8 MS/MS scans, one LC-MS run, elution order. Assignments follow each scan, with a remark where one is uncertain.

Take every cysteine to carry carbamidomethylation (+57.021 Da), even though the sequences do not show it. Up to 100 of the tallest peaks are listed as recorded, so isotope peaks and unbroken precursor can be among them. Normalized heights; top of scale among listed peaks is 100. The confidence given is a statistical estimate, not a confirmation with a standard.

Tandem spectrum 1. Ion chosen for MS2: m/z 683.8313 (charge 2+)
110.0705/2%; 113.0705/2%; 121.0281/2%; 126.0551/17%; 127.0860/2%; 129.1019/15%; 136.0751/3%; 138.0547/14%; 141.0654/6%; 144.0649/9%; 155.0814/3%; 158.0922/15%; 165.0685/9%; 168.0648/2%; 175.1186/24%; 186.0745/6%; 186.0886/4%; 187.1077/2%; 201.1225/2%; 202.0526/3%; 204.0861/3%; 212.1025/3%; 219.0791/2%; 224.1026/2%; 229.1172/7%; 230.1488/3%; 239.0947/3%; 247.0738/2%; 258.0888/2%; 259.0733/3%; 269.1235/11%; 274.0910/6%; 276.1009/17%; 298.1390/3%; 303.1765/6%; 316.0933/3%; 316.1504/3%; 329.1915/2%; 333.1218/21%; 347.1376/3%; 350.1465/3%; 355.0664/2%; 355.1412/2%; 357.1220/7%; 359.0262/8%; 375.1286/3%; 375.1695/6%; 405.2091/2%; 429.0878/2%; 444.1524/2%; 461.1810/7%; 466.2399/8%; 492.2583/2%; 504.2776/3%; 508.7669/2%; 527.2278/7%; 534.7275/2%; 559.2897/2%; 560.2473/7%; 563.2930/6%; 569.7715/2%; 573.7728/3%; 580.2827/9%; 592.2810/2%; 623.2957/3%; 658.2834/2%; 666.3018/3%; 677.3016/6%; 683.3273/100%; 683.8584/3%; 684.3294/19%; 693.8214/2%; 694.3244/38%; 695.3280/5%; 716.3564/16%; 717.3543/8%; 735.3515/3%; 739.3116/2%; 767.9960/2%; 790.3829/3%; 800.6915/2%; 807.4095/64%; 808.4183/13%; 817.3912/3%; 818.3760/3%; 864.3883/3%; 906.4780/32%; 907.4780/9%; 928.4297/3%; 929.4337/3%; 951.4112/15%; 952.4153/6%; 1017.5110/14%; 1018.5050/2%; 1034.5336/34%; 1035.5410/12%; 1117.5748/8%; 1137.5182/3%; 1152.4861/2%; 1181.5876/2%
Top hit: NAM[Oxidation]QVINNYQR
Conf.: firm, 99%
Peak labels: 136.0751 imm(Y), 158.0922 a2, 175.1186 y1, 186.0886 b2, 219.0791 int AM[Oxidation], 269.1235 b3-CH4SO, 276.1009 int M[Oxidation]Q, 303.1765 y2, 316.0933 b3-NH3, 333.1218 b3, 347.1376 int AM[Oxidation]Q, 375.1695 int M[Oxidation]QV, 444.1524 b4-NH3, 461.1810 b4, 466.2399 y3, 560.2473 b5, 580.2827 y4, 677.3016 y5-NH3, 694.3244 y5, 695.3280 y5 iso1, 790.3829 y6-NH3, 807.4095 y6, 808.4183 y6 iso1, 906.4780 y7, 907.4780 y7 iso1, 1017.5110 y8-NH3, 1034.5336 y8, 1035.5410 y8 iso1, 1117.5748 y9-CH4SO

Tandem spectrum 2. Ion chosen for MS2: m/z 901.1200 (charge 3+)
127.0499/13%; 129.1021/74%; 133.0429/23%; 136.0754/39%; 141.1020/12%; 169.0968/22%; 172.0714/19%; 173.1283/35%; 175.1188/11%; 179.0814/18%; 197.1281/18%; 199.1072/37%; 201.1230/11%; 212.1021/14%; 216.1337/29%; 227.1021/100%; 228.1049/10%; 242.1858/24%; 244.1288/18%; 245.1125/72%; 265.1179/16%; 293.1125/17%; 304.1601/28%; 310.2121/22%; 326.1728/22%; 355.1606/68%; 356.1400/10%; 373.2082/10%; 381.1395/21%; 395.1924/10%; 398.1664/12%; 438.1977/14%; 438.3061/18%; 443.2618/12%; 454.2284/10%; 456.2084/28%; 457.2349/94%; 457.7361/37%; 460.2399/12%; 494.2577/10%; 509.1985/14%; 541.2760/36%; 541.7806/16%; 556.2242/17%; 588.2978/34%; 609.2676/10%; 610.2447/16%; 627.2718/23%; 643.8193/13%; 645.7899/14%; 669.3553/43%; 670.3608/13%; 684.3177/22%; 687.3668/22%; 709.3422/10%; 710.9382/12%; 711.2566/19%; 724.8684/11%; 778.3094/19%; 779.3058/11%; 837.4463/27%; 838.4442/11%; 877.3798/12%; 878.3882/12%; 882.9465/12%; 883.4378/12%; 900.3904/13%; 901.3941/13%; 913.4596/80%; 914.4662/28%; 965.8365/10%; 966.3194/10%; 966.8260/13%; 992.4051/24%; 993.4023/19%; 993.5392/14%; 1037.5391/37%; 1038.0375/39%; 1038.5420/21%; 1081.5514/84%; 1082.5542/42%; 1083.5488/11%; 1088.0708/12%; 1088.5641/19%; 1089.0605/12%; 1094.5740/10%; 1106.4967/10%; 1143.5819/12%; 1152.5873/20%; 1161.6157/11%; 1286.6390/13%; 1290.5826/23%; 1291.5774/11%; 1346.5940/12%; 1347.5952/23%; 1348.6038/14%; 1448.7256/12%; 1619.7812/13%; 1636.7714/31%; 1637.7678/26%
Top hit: GNPEQTPVLKPEEEAPAPEVGASKPE via the M+1 peak
Conf.: good, 90%
Peak labels: 141.1020 int AP-CO, 169.0968 int AP, 172.0714 b2, 197.1281 int PV, 199.1072 int TP, 212.1021 int NP, 216.1337 int SK, 227.1021 y2-H2O, 228.1049 y2-H2O iso1, 242.1858 int LK, 245.1125 y2, 310.2121 int PVL, 326.1728 int PEV, 355.1606 int PEQ, 373.2082 y3, 381.1395 b4-NH3, 395.1924 int PAPE, 398.1664 b4, 438.3061 int PVLK, 454.2284 int PEVGA, 456.2084 int PEQT, 457.2349 y9++, 457.7361 y9++ iso1, 460.2399 y4, 494.2577 int PAPEV, 509.1985 b5-NH3, 541.2760 y11++, 541.7806 y11++ iso1, 556.2242 int PEEEA, 588.2978 y6, 609.2676 b6-H2O, 610.2447 b6-NH3, 627.2718 b6, 669.3553 y7-H2O, 670.3608 y7-H2O iso1, 687.3668 y7, 913.4596 y9, 914.4662 y9 iso1, 1037.5391 y20++, 1038.0375 y20++ iso1, 1038.5420 y20++ iso2, 1081.5514 y11, 1082.5542 y11 iso1, 1083.5488 y11 iso2, 1088.0708 y21++, 1088.5641 y21++ iso1, 1089.0605 y21++ iso2, 1143.5819 y22-NH3++, 1152.5873 y12, 1161.6157 b11, 1619.7812 b15, 1636.7714 y16, 1637.7678 y16 iso1
Another precursor seems to contribute: YECGPSLDVCAQDER [z=2] - 175.1188 y1, 293.1125 b2, 304.1601 y2, 778.3094 y6, 877.3798 y7, 992.4051 y8, 1346.5940 y12

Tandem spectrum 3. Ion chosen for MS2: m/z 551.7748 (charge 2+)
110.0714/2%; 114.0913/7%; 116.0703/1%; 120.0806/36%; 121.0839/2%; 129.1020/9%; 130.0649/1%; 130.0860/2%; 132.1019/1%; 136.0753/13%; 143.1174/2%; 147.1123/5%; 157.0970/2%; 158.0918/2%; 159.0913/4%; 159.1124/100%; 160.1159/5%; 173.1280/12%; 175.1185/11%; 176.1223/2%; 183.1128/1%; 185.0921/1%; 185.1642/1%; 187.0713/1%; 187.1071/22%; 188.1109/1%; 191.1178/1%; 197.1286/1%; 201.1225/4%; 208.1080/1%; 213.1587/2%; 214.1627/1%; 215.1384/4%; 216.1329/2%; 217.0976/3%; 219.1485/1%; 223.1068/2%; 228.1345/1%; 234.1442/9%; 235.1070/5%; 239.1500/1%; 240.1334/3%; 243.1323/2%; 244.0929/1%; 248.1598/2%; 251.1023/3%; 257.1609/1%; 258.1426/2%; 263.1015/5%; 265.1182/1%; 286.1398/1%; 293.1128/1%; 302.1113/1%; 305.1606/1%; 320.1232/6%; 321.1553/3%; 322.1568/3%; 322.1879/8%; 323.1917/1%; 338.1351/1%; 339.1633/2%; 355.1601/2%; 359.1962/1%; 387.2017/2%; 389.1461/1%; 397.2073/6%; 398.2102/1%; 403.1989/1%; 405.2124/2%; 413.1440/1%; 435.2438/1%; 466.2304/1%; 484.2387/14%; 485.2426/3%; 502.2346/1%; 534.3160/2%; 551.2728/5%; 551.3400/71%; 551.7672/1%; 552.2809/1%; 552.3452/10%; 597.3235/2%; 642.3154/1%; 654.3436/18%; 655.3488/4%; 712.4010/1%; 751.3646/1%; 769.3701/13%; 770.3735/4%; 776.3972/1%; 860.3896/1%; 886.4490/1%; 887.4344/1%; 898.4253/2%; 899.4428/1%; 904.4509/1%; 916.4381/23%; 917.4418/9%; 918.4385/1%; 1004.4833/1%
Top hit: SVFDGISYSK
Conf.: firm, 99%
Peak labels: 120.0806 imm(F), 121.0839 imm(F) iso1, 129.1020 y1-H2O, 130.0860 y1-NH3, 136.0753 imm(Y), 147.1123 y1, 159.1124 a2, 160.1159 a2 iso1, 173.1280 int IS-CO, 183.1128 int IS-H2O, 187.1071 b2, 188.1109 b2 iso1, 201.1225 int IS, 216.1329 y2-H2O, 223.1068 int SY-CO, 234.1442 y2, 235.1070 int FD-CO, 240.1334 int GIS-H2O, 251.1023 int SY, 258.1426 int GIS, 263.1015 int FD, 286.1398 int DGI, 320.1232 int FDG, 338.1351 int SYS, 397.2073 y3, 398.2102 y3 iso1, 466.2304 y4-H2O, 484.2387 y4, 485.2426 y4 iso1, 597.3235 y5, 654.3436 y6, 655.3488 y6 iso1, 751.3646 y7-H2O, 769.3701 y7, 770.3735 y7 iso1, 898.4253 y8-H2O, 916.4381 y8, 917.4418 y8 iso1, 918.4385 y8 iso2

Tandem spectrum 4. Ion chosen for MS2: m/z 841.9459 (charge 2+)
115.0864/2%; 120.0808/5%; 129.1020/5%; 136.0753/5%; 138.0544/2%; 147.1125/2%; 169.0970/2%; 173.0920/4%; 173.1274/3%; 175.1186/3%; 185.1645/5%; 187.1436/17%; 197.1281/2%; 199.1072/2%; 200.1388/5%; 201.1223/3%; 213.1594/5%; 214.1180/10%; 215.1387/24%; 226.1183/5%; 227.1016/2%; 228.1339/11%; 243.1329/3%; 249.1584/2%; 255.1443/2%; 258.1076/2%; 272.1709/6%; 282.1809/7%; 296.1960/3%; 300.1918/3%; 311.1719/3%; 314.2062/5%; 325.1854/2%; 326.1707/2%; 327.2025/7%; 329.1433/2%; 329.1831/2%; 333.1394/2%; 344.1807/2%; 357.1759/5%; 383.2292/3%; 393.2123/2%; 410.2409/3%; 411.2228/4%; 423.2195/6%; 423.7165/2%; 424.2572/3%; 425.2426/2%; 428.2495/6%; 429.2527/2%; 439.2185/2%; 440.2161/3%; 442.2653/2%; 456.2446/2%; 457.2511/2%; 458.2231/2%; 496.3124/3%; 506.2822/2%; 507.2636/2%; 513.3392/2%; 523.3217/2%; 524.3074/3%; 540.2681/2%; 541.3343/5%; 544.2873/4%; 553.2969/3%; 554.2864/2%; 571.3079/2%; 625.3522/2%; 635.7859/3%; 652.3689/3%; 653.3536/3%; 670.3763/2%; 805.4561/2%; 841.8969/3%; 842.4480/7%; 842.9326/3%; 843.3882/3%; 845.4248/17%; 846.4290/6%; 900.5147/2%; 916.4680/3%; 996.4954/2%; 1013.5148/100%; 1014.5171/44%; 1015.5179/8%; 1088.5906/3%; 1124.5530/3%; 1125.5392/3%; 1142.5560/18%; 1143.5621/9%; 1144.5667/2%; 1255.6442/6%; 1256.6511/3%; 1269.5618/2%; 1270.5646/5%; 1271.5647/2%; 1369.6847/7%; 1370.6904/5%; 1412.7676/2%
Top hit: TLVNLEPAPGFSANPR
Conf.: firm, 99%
Peak labels: 120.0808 imm(F), 169.0970 int PA, 175.1186 y1, 185.1645 int LV-CO, 187.1436 a2, 197.1281 b2-H2O, 199.1072 int EP-CO, 200.1388 int NL-CO, 213.1594 int LV, 214.1180 int VN, 215.1387 b2, 226.1183 int APG, 227.1016 int EP, 228.1339 int NL, 243.1329 int LE, 255.1443 y2-NH3, 272.1709 y2, 296.1960 b3-H2O, 314.2062 b3, 327.2025 int LVN, 357.1759 int NLE, 410.2409 b4-H2O, 411.2228 b4-NH3, 423.2195 y8++, 428.2495 b4, 429.2527 b4 iso1, 456.2446 int VNLE, 457.2511 y4, 507.2636 y10++, 513.3392 a5, 523.3217 b5-H2O, 524.3074 b5-NH3, 541.3343 b5, 544.2873 y5, 652.3689 b6-H2O, 653.3536 b6-NH3, 670.3763 b6, 845.4248 y8, 846.4290 y8 iso1, 916.4680 y9, 996.4954 y10-NH3, 1013.5148 y10, 1014.5171 y10 iso1, 1015.5179 y10 iso2, 1124.5530 y11-H2O, 1125.5392 y11-NH3, 1142.5560 y11, 1143.5621 y11 iso1, 1144.5667 y11 iso2, 1255.6442 y12, 1256.6511 y12 iso1, 1369.6847 y13, 1370.6904 y13 iso1

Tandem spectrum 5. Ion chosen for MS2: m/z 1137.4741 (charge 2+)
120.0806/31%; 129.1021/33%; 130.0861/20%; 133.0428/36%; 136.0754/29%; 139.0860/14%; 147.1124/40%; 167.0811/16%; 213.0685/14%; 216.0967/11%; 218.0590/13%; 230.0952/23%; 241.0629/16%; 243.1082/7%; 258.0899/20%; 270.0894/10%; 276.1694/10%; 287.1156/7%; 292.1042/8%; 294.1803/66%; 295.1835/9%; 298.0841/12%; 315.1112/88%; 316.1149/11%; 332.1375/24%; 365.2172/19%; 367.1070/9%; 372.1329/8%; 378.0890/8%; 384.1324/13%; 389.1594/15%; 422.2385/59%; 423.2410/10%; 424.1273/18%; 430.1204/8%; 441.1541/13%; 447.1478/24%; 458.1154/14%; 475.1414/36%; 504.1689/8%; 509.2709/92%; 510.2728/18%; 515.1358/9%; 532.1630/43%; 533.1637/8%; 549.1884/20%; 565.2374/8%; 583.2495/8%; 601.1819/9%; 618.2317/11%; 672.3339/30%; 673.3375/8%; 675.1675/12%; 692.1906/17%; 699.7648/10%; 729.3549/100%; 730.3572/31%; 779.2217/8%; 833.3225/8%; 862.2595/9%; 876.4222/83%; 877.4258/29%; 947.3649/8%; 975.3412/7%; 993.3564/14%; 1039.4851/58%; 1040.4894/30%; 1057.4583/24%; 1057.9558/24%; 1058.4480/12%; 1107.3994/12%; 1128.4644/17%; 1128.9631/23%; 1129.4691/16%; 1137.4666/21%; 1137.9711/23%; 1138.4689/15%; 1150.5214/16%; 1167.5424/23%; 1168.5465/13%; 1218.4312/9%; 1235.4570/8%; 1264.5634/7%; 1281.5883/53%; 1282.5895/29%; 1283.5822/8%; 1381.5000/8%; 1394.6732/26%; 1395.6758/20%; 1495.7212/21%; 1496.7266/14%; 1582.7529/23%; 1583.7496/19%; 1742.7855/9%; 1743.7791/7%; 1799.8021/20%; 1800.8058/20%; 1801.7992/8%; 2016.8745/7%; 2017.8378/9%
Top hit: CPGCGCSTLNQYFGYSGAFK
Conf.: firm, 99%
Peak labels: 120.0806 imm(F), 129.1021 y1-H2O, 130.0861 y1-NH3, 133.0428 a1, 136.0754 imm(Y), 147.1124 y1, 216.0967 int SGA, 218.0590 int GC, 230.0952 a2, 243.1082 int NQ, 258.0899 b2, 276.1694 y2-H2O, 287.1156 a3, 294.1803 y2, 295.1835 y2 iso1, 315.1112 b3, 316.1149 b3 iso1, 365.2172 y3, 372.1329 int PGCG, 378.0890 int CGC, 422.2385 y4, 423.2410 y4 iso1, 447.1478 a4, 475.1414 b4, 504.1689 a5, 509.2709 y5, 510.2728 y5 iso1, 532.1630 b5, 533.1637 b5 iso1, 672.3339 y6, 673.3375 y6 iso1, 692.1906 b6, 729.3549 y7, 730.3572 y7 iso1, 779.2217 b7, 862.2595 b8-H2O, 876.4222 y8, 877.4258 y8 iso1, 975.3412 b9-H2O, 993.3564 b9, 1039.4851 y9, 1040.4894 y9 iso1, 1057.4583 y19++, 1057.9558 y19++ iso1, 1107.3994 b10, 1128.4644 parent-H2O++, 1128.9631 parent-H2O++ iso1, 1129.4691 parent-H2O++ iso2, 1137.4666 parent++, 1137.9711 parent++ iso1, 1138.4689 parent++ iso2, 1150.5214 y10-NH3, 1167.5424 y10, 1168.5465 y10 iso1, 1218.4312 b11-NH3, 1235.4570 b11, 1264.5634 y11-NH3, 1281.5883 y11, 1282.5895 y11 iso1, 1283.5822 y11 iso2, 1381.5000 b12-NH3, 1394.6732 y12, 1395.6758 y12 iso1, 1495.7212 y13, 1496.7266 y13 iso1, 1582.7529 y14, 1583.7496 y14 iso1, 1742.7855 y15, 1743.7791 y15 iso1, 1799.8021 y16, 1800.8058 y16 iso1, 1801.7992 y16 iso2

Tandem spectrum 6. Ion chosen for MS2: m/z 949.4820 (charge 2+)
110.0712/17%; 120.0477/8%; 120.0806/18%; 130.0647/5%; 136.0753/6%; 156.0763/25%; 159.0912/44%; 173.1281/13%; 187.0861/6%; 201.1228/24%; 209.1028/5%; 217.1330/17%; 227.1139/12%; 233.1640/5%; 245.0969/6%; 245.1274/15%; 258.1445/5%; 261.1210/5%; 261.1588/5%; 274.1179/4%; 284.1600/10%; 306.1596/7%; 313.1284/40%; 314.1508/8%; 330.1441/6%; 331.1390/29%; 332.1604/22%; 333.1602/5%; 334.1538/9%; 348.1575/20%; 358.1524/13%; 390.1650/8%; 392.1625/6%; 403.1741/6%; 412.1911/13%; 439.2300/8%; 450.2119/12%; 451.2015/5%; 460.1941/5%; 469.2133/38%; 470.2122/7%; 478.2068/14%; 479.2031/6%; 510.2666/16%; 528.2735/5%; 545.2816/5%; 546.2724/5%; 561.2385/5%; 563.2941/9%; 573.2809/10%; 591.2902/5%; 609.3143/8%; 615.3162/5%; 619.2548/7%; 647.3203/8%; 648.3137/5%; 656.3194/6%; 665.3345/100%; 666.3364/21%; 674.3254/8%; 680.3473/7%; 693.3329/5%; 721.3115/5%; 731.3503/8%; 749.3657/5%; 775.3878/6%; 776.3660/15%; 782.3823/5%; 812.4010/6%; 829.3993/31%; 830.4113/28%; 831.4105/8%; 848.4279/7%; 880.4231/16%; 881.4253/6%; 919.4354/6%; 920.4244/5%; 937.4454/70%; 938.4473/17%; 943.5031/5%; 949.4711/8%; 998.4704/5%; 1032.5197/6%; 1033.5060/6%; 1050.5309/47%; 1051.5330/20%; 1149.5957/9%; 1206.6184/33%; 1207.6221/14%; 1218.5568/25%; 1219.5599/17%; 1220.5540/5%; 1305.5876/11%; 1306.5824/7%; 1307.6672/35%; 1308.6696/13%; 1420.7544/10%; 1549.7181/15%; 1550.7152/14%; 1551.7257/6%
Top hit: GSWFLTGVLGSQPVGGQAH
Conf.: firm, 99%
Peak labels: 110.0712 imm(H), 120.0806 imm(F), 156.0763 y1, 159.0912 imm(W), 209.1028 y2-H2O, 227.1139 y2, 233.1640 int FL-CO, 258.1445 int TGV, 261.1588 int FL, 274.1179 int SW, 306.1596 int WF-CO, 313.1284 b3-H2O, 331.1390 b3, 334.1538 int WF, 412.1911 y4, 439.2300 int PVGGQ, 450.2119 a4, 460.1941 b4-H2O, 469.2133 y5, 470.2122 y5 iso1, 478.2068 b4, 510.2666 int PVGGQA, 563.2941 a5, 573.2809 b5-H2O, 591.2902 b5, 648.3137 y7-NH3, 665.3345 y7, 666.3364 y7 iso1, 674.3254 b6-H2O, 731.3503 b7-H2O, 749.3657 b7, 776.3660 y8-NH3, 848.4279 b8, 880.4231 y9, 881.4253 y9 iso1, 919.4354 y10-H2O, 920.4244 y10-NH3, 937.4454 y10, 938.4473 y10 iso1, 943.5031 b9-H2O, 1032.5197 y11-H2O, 1033.5060 y11-NH3, 1050.5309 y11, 1051.5330 y11 iso1, 1149.5957 y12, 1206.6184 y13, 1207.6221 y13 iso1, 1307.6672 y14, 1308.6696 y14 iso1, 1420.7544 y15

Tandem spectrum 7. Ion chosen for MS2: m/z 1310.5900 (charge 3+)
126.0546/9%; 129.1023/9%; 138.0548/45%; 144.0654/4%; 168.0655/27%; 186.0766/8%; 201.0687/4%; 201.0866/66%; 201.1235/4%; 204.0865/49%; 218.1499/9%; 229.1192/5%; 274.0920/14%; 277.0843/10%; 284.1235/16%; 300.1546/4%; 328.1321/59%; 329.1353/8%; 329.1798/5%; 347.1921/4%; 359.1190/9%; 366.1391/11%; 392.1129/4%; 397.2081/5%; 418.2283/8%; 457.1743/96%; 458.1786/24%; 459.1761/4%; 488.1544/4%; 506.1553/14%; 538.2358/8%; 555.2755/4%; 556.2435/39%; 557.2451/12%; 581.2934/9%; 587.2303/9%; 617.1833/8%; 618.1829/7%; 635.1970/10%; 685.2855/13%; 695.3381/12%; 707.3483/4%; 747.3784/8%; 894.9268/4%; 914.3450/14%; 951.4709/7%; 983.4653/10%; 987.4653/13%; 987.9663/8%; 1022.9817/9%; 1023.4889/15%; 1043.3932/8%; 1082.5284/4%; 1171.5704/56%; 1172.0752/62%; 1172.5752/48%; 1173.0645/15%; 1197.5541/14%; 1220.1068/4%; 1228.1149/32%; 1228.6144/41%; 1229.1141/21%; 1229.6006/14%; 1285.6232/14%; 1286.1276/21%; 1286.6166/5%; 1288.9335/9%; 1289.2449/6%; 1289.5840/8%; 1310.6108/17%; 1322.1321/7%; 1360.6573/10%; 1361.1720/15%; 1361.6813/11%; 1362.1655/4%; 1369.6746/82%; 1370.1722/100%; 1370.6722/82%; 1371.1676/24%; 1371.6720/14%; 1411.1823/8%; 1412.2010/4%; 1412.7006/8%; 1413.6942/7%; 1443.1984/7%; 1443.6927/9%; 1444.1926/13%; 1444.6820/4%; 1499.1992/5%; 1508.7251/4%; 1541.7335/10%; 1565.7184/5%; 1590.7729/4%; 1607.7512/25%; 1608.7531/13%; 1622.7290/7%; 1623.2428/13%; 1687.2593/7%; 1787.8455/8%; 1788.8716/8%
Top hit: CIAEVEN[Deamidated]DEMPADLPSLAADFVESKDVCKNYAEAK
Conf.: fair, 80%
Not ruled out: CIAEVENDEMPADLPSLAADFVESKDVCKNYAEAK via the M+1 peak [speculative, 10%]
Peak labels for the first candidate: 129.1023 y1-H2O, 201.1235 y2-NH3, 218.1499 y2, 284.1235 int PAD, 300.1546 int AEV, 329.1798 y3-H2O, 347.1921 y3, 397.2081 int PADL, 418.2283 y4, 555.2755 int PSLAAD, 581.2934 y5, 695.3381 y6, 914.3450 b8-H2O, 983.4653 y8, 987.4653 y17++, 987.9663 y17++ iso1, 1022.9817 y18++, 1023.4889 y18++ iso1, 1043.3932 b9-H2O, 1082.5284 y9, 1171.5704 y21++, 1172.0752 y21++ iso1, 1172.5752 y21++ iso2, 1197.5541 y10, 1228.1149 y22++, 1228.6144 y22++ iso1, 1229.1141 y22++ iso2, 1285.6232 y23++, 1286.1276 y23++ iso1, 1360.6573 y25-H2O++, 1369.6746 y25++, 1370.1722 y25++ iso1, 1370.6722 y25++ iso2, 1371.1676 y25++ iso3, 1412.7006 y12, 1413.6942 y12 iso1, 1541.7335 y13, 1787.8455 y15

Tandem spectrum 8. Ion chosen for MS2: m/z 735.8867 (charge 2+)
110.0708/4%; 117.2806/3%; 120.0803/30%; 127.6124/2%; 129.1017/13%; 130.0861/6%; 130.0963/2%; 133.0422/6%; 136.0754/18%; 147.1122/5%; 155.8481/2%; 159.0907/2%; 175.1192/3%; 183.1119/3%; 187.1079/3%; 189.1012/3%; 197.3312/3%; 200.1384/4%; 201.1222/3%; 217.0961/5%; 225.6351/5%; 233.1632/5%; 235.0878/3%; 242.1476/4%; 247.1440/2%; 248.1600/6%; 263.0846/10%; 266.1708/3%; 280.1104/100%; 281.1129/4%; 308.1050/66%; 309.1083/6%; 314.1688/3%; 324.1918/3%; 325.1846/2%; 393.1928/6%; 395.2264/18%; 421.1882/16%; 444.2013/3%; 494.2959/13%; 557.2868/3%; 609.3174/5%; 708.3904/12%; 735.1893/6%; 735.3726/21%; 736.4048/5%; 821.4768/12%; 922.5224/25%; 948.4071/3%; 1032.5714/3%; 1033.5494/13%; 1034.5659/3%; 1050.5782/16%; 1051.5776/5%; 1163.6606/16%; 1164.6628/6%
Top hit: CFIQTLVDVFTK
Conf.: firm, 99%
Peak labels: 120.0803 imm(F), 129.1017 y1-H2O, 130.0861 y1-NH3, 133.0422 a1, 147.1122 y1, 242.1476 int IQ, 247.1440 int VF, 248.1600 y2, 280.1104 a2, 281.1129 a2 iso1, 308.1050 b2, 309.1083 b2 iso1, 314.1688 int VDV, 393.1928 a3, 395.2264 y3, 421.1882 b3, 494.2959 y4, 609.3174 y5, 708.3904 y6, 821.4768 y7, 922.5224 y8, 1032.5714 y9-H2O, 1033.5494 y9-NH3, 1050.5782 y9, 1051.5776 y9 iso1, 1163.6606 y10, 1164.6628 y10 iso1

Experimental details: Sample species: Homo sapiens. Recorded for this sample: material: urine; clinical group: healthy; extract: protein fraction (ultrafiltration retentate, digested); fraction: fraction 3-5; method: LC-MS/MS, Q Exactive. How were the ions fragmented? By HCD.